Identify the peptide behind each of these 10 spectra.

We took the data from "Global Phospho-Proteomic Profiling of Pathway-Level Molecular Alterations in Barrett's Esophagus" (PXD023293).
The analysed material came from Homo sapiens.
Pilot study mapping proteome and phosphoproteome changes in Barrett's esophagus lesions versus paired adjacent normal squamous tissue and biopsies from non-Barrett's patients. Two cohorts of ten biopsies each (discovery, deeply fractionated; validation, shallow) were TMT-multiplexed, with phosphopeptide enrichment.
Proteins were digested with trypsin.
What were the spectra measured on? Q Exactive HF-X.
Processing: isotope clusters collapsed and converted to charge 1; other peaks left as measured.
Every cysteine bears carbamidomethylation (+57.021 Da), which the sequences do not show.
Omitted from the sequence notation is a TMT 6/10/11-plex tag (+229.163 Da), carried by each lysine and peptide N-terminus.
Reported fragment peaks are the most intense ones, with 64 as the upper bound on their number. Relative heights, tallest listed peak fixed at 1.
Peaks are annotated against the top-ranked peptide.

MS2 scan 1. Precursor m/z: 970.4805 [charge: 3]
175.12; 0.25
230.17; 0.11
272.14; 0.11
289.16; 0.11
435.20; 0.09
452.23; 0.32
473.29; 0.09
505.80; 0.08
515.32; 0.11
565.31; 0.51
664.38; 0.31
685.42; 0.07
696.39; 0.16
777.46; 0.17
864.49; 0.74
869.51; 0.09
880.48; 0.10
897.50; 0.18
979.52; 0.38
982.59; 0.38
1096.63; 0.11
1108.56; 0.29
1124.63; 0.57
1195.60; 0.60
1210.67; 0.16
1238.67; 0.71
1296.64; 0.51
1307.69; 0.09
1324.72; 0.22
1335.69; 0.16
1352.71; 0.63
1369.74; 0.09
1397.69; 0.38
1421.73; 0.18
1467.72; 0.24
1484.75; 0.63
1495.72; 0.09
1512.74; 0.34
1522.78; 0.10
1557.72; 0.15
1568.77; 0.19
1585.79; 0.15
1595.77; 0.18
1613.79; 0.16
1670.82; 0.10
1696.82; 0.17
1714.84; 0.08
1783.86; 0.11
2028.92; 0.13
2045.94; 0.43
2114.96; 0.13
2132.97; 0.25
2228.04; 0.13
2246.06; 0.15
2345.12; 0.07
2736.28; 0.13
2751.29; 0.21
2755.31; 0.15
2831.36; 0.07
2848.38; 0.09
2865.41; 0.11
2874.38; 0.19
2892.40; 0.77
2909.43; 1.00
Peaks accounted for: 175.12 is y1, 230.17 is intact tag, 272.14 is y2-NH3, 289.16 is y2, 435.20 is y3-NH3, 452.23 is y3, 505.80 is b7++, 515.32 is b2, 565.31 is y4, 664.38 is y5, 696.39 is b4-NH3, 777.46 is y6, 864.49 is y7, 869.51 is a6, 880.48 is b6-NH3, 897.50 is b6, 979.52 is y8, 1096.63 is a8, 1108.56 is y9, 1124.63 is b8, 1195.60 is y10, 1210.67 is a9, 1238.67 is b9, 1296.64 is y11, 1324.72 is a10, 1335.69 is b10-NH3, 1352.71 is b10, 1397.69 is y12, 1484.75 is a11, 1495.72 is b11-NH3, 1512.74 is b11, 1557.72 is y13, 1585.79 is a12, 1595.77 is b12-H2O, 1613.79 is b12, 1696.82 is b13-H2O, 1714.84 is b13, 1783.86 is b14-H2O, 2028.92 is b16-NH3, 2045.94 is b16, 2114.96 is b17-H2O, 2132.97 is b17, 2228.04 is b18-H2O, 2246.06 is b18, 2345.12 is b19, 2909.43 is precursor
Ranked matches: {"ERPTPSLNNNCTTSEDSLVLYNR": 0.99}
Intensity explained: 79%
Cleavages seen: 18 of 22
Neutral mass: 2908.420 Da

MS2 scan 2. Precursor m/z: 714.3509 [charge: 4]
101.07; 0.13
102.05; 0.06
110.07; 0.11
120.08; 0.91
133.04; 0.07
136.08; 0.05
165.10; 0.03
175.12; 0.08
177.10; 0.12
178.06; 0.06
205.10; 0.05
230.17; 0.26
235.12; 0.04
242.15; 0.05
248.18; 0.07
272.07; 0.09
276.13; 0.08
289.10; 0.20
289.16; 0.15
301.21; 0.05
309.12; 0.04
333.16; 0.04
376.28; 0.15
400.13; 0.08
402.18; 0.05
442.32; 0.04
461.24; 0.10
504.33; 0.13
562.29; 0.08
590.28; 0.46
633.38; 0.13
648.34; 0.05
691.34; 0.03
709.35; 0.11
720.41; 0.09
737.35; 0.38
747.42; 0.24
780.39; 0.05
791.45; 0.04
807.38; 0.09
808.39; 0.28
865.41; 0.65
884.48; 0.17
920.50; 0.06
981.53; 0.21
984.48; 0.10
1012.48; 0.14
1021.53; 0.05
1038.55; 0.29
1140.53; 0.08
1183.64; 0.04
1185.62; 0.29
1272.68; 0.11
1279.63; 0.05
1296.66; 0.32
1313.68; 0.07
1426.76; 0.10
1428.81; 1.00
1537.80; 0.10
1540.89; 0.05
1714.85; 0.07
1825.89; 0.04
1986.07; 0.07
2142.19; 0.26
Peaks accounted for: 101.07 is imm(Q), 102.05 is imm(E), 110.07 is imm(H), 120.08 is imm(F), 133.04 is imm(C(cam)), 177.10 is internal-GF-CO, 205.10 is internal-GF, 230.17 is intact tag, 235.12 is internal-PH, 242.15 is internal-QI, 276.13 is internal-FQ, 289.10 is internal-QC, 301.21 is b1, 333.16 is internal-GFQ, 376.28 is y1, 402.18 is internal-CQI, 461.24 is b2, 504.33 is y2, 562.29 is a3, 590.28 is b3, 633.38 is y3, 648.34 is y9-H2O++, 709.35 is a4, 737.35 is b4, 747.42 is y4, 780.39 is a5, 808.39 is b5, 865.41 is b6, 884.48 is y5, 981.53 is y6, 984.48 is a7, 1012.48 is b7, 1021.53 is y7-NH3, 1038.55 is y7, 1140.53 is b8, 1185.62 is y8, 1296.66 is y9-NH3, 1313.68 is y9, 1426.76 is y10, 1537.80 is y11-NH3, 1714.85 is y12, 1825.89 is y13-NH3
Ranked matches: {"ACEFAGFQCQIQFGPHNEQK": 0.99}
Intensity explained: 73%
Cleavages seen: 18 of 19
Neutral mass: 2853.374 Da

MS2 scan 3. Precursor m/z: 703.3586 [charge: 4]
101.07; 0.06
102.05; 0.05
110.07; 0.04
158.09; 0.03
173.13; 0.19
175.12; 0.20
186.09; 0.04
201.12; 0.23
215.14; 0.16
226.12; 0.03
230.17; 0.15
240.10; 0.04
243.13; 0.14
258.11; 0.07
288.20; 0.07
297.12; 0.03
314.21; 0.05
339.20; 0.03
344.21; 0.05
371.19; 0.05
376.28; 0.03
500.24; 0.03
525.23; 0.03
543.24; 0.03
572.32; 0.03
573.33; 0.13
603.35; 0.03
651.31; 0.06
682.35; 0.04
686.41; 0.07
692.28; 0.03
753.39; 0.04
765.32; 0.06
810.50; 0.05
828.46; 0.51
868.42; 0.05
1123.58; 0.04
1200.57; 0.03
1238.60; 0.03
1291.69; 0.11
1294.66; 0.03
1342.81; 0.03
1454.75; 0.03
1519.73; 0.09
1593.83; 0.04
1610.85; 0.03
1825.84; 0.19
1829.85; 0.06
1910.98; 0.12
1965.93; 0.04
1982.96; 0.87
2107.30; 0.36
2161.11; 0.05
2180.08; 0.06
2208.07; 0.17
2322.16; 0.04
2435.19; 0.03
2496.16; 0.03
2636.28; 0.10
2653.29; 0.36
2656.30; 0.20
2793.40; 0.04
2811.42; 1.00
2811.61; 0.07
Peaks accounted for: 101.07 is imm(Q), 102.05 is imm(E), 158.09 is y1-NH3, 175.12 is y1, 230.17 is intact tag, 339.20 is internal-PQL, 603.35 is y5, 651.31 is b3, 828.46 is y7, 1200.57 is y10, 1291.69 is b7, 1454.75 is b8, 1519.73 is y12, 1593.83 is b9-NH3, 1610.85 is b9, 1965.93 is b12-NH3, 1982.96 is b12, 2180.08 is a14, 2208.07 is b14
Ranked matches: {"FCNPGKEYRPCDPQLVSER": 0.90}
Intensity explained: 36%
Cleavages seen: 7 of 18
Neutral mass: 2809.405 Da

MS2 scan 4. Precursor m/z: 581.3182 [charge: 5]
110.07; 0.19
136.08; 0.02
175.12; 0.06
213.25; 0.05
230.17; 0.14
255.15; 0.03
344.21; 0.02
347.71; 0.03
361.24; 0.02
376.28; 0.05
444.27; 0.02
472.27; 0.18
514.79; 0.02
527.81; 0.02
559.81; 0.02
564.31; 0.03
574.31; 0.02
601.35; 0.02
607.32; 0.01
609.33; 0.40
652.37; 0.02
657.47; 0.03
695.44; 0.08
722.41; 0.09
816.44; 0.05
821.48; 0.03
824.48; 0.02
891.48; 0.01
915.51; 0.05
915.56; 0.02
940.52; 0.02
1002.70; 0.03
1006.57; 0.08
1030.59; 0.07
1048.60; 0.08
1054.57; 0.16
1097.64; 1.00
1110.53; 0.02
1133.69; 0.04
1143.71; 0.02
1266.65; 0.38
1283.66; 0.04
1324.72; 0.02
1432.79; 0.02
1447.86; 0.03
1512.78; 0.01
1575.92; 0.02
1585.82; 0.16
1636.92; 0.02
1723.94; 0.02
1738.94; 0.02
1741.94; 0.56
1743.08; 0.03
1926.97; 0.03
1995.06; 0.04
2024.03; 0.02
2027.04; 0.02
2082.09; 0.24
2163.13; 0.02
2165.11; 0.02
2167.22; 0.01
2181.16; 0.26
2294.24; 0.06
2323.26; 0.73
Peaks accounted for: 110.07 is imm(H), 136.08 is imm(Y), 230.17 is intact tag, 344.21 is b1, 376.28 is y1, 444.27 is a2, 472.27 is b2, 574.31 is b8-NH3++, 601.35 is internal-QKD, 609.33 is b3, 695.44 is y3, 722.41 is b4, 821.48 is b5, 824.48 is y4, 1054.57 is y6, 1266.65 is y8, 1636.92 is b10, 1738.94 is y10, 1995.06 is y12, 2082.09 is y13, 2163.13 is y14-H2O, 2181.16 is y14, 2294.24 is y15
Ranked matches: {"NQHLVSQQKDPDTEEYRK": 0.99}
Intensity explained: 41%
Cleavages seen: 12 of 17
Neutral mass: 2901.555 Da

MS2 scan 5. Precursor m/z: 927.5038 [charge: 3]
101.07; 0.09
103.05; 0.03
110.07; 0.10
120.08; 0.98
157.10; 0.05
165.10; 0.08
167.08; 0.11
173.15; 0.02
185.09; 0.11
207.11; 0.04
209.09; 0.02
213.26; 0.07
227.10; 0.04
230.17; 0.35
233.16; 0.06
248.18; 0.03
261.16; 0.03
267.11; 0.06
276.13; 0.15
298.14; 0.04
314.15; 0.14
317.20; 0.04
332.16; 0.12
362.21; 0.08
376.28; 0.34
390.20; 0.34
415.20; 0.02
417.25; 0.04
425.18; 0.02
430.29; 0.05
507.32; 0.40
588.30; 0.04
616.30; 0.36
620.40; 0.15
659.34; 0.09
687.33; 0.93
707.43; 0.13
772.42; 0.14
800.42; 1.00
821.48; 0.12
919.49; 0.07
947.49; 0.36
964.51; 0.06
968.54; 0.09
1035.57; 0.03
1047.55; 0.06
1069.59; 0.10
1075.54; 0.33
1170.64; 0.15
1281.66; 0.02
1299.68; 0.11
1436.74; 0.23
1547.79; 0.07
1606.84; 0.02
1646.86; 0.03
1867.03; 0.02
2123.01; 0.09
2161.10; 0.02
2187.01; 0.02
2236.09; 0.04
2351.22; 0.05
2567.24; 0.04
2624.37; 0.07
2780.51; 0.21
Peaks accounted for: 230.17 is intact tag, 317.20 is b1, 376.28 is y1, 430.29 is b2, 620.40 is y3, 1035.57 is y8, 1547.79 is b9, 1646.86 is b10, 2161.10 is b16, 2351.22 is y17, 2780.51 is precursor
Ranked matches: {"SLPCDICKDVVTAAGDMLK": 0.85}
Intensity explained: 15%
Cleavages seen: 7 of 18
Neutral mass: 2779.490 Da

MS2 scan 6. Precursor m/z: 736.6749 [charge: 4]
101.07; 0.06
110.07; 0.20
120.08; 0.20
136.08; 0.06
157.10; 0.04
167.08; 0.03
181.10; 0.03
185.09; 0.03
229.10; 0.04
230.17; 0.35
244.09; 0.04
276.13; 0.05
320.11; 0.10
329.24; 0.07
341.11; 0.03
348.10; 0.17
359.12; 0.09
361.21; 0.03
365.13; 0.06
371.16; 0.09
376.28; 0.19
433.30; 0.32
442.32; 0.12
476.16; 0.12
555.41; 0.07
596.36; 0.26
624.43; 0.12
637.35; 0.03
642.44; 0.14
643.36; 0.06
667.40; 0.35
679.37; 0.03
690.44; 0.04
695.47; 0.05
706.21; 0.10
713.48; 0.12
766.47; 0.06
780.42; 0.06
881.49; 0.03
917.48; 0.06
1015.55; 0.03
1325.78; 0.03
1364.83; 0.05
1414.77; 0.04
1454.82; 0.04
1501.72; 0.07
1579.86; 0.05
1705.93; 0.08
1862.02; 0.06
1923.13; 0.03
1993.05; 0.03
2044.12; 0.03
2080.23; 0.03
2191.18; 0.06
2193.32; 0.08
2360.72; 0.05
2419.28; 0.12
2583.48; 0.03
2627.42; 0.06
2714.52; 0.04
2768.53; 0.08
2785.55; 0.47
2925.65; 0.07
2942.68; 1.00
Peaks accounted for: 101.07 is imm(Q), 120.08 is imm(F), 230.17 is intact tag, 361.21 is b1, 376.28 is y1, 1364.83 is y7, 1579.86 is b10, 2080.23 is y12, 2193.32 is y13, 2583.48 is y16
Ranked matches: {"MFQDIGVSKDLNEQFKK": 0.90}
Intensity explained: 16%
Cleavages seen: 5 of 16
Neutral mass: 2942.670 Da

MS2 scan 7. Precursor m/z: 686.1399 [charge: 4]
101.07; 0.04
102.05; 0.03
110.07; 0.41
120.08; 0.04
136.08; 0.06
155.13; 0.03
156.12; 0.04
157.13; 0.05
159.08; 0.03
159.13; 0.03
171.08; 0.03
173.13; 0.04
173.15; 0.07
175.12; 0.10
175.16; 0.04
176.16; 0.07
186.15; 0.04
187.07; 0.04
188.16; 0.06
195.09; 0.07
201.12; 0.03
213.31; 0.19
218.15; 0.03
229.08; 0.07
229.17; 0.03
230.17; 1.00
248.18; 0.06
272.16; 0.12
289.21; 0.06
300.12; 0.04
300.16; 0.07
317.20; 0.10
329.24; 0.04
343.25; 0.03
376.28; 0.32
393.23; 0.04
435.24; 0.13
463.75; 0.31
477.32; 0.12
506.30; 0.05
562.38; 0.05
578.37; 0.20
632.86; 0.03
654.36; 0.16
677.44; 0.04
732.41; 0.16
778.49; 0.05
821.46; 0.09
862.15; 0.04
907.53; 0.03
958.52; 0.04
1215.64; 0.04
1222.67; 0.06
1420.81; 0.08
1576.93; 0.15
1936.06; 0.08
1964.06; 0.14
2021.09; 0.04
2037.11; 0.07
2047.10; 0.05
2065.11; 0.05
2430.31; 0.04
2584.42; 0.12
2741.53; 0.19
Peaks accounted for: 102.05 is imm(E), 120.08 is imm(F), 230.17 is intact tag, 289.21 is a1, 317.20 is b1, 376.28 is y1, 477.32 is y2, 578.37 is y3, 677.44 is y4, 778.49 is y5, 907.53 is y6, 1576.93 is b8, 1936.06 is a11, 1964.06 is b11, 2037.11 is a12, 2047.10 is b12-H2O, 2065.11 is b12, 2741.53 is precursor
Ranked matches: {"SPKGEFKDEEETVTTK": 0.99}
Intensity explained: 44%
Cleavages seen: 8 of 15
Neutral mass: 2740.530 Da

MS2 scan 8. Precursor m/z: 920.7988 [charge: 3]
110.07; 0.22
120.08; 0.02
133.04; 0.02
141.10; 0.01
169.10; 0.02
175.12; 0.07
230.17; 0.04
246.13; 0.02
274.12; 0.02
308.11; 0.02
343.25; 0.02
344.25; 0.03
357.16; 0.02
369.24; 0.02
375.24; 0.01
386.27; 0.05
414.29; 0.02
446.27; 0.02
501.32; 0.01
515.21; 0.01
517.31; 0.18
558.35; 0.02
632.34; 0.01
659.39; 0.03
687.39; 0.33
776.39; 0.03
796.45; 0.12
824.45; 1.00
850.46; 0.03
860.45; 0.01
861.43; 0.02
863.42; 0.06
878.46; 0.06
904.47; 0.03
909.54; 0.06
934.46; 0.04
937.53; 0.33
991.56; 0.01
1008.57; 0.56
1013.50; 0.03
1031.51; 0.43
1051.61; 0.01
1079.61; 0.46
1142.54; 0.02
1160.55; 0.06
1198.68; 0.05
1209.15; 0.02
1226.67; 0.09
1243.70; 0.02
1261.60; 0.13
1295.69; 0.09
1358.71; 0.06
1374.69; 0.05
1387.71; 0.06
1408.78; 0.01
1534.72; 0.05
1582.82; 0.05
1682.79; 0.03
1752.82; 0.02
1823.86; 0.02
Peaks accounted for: 110.07 is imm(H), 120.08 is imm(F), 133.04 is imm(C(cam)), 141.10 is internal-PA-CO, 169.10 is internal-PA, 175.12 is y1, 230.17 is intact tag, 246.13 is internal-CL-CO, 274.12 is internal-CL, 308.11 is internal-FC, 343.25 is b1, 375.24 is y3, 414.29 is b2, 446.27 is y4, 501.32 is b3, 515.21 is internal-PASGSD, 517.31 is y5, 558.35 is b4, 632.34 is y6, 659.39 is a5, 687.39 is b5, 776.39 is y8, 796.45 is a6, 824.45 is b6, 863.42 is y9, 909.54 is a7, 934.46 is y10, 937.53 is b7, 1008.57 is b8, 1013.50 is y11-H2O, 1031.51 is y11, 1051.61 is a9, 1079.61 is b9, 1142.54 is y12-H2O, 1160.55 is y12, 1198.68 is a10, 1226.67 is b10, 1261.60 is y13, 1374.69 is y14, 1534.72 is y15, 1582.82 is b13-H2O, 1752.82 is y17, 1823.86 is y18
Ranked matches: {"LASGEHIAAFCLTEPASGSDAASIR": 0.99}
Intensity explained: 89%
Cleavages seen: 22 of 24
Neutral mass: 2759.375 Da

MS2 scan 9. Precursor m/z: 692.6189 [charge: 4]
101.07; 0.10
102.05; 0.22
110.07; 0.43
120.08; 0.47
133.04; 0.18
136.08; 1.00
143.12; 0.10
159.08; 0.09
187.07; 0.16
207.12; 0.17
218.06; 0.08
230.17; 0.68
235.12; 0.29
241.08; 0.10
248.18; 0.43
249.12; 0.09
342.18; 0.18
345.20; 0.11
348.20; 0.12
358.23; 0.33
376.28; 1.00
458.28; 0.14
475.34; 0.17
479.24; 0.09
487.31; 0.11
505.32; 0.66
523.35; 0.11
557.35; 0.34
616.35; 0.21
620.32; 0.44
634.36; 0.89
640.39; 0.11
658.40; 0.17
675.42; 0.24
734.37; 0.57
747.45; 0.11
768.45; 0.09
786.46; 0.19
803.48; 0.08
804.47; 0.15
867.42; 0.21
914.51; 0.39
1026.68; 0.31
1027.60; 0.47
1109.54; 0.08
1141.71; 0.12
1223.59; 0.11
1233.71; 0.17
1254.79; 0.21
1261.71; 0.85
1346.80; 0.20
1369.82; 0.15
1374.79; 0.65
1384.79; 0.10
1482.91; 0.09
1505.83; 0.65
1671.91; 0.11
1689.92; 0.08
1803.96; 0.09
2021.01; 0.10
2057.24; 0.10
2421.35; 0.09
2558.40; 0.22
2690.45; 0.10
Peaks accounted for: 101.07 is imm(Q), 102.05 is imm(E), 110.07 is imm(H), 133.04 is imm(C(cam)), 207.12 is internal-PH-CO, 218.06 is internal-CG, 230.17 is intact tag, 235.12 is internal-PH, 345.20 is b1, 348.20 is internal-LPH, 376.28 is y1, 458.28 is b2, 479.24 is internal-PHLM, 487.31 is y2-H2O, 505.32 is y2, 557.35 is b3, 616.35 is y3-H2O, 634.36 is y3, 640.39 is b4-H2O, 658.40 is b4, 747.45 is y4, 768.45 is b5-H2O, 786.46 is b5, 804.47 is y5, 914.51 is b6, 1027.60 is b7, 1233.71 is a9, 1261.71 is b9, 1346.80 is a10, 1374.79 is b10, 1505.83 is b11, 1671.91 is b13-H2O, 1689.92 is b13, 1803.96 is b14, 2021.01 is b16
Ranked matches: {"DLVTQQLPHLMPSNCGLEEK": 0.99}
Intensity explained: 62%
Cleavages seen: 17 of 19
Neutral mass: 2766.446 Da

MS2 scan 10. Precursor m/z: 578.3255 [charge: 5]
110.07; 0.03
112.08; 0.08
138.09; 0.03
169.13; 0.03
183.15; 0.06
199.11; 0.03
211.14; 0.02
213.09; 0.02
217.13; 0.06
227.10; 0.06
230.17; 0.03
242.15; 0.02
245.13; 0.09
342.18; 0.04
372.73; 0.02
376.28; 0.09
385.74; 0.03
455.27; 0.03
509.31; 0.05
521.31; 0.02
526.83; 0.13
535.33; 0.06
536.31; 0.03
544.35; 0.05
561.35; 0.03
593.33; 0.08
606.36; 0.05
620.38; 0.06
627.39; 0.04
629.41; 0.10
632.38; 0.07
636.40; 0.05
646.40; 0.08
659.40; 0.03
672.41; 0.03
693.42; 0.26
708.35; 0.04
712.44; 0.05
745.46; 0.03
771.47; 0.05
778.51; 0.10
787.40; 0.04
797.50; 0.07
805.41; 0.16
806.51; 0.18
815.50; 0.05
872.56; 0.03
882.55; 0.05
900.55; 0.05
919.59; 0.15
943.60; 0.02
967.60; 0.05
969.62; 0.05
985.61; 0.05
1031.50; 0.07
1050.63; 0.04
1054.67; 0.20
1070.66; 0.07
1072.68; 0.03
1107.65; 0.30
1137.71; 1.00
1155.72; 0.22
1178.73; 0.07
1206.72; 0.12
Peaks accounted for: 110.07 is imm(H), 230.17 is intact tag, 342.18 is internal-PFP, 376.28 is y1, 455.27 is internal-PFPI, 536.31 is y2, 593.33 is y3, 636.40 is b4, 693.42 is b5, 708.35 is y4, 778.51 is a6, 787.40 is y5-H2O, 805.41 is y5, 806.51 is b6, 919.59 is b7, 1031.50 is y7, 1050.63 is b8, 1107.65 is b9, 1178.73 is a10, 1206.72 is b10
Ranked matches: {"AVVHGILMGVPVPFPIPEPDGCK": 0.99}
Intensity explained: 36%
Cleavages seen: 13 of 22
Neutral mass: 2886.591 Da